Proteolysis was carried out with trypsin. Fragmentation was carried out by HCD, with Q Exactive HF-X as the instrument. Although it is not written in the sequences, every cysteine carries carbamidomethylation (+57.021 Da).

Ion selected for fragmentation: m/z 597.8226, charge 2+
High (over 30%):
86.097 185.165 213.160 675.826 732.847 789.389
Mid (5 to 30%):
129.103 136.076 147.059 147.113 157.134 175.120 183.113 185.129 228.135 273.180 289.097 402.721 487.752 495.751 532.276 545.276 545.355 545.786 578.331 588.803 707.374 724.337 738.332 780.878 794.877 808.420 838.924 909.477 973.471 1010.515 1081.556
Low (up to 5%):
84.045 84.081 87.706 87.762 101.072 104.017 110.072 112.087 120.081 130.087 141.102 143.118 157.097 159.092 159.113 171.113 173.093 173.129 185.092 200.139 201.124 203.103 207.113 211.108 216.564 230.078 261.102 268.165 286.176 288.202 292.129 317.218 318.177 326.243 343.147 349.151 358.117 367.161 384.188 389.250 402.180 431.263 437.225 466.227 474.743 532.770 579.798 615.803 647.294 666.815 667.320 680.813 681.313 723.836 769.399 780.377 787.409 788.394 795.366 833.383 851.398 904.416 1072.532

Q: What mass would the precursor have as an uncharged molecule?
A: First m/z − 1.00728, then × 2: 1193.631 Da.

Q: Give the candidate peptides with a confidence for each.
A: IATTTEFNGLK
Chance of being right: 99%
Alternatives: -

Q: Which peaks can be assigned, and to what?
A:
| m/z | ion |
|---|---|
| 147.11 | y1 |
| 317.22 | y3 |
| 431.26 | y4 |
| 578.33 | y5 |
| 707.37 | y6 |
| 808.42 | y7 |
| 909.48 | y8 |
| 1010.52 | y9 |
| 1081.56 | y10 |
| 185.13 | b2 |
| 286.18 | b3 |
| 129.10 | y1-H2O |
| 130.09 | y1-NH3 |
| 532.28 | y10-H2O^2 |
| 532.77 | y10-NH3^2 |
| 268.17 | b3-H2O |
| 157.13 | a2 |
| 84.05 | E-H2O immonium |
| 84.08 | K-NH3 immonium |
| 86.10 | L/I immonium |
| 120.08 | F immonium |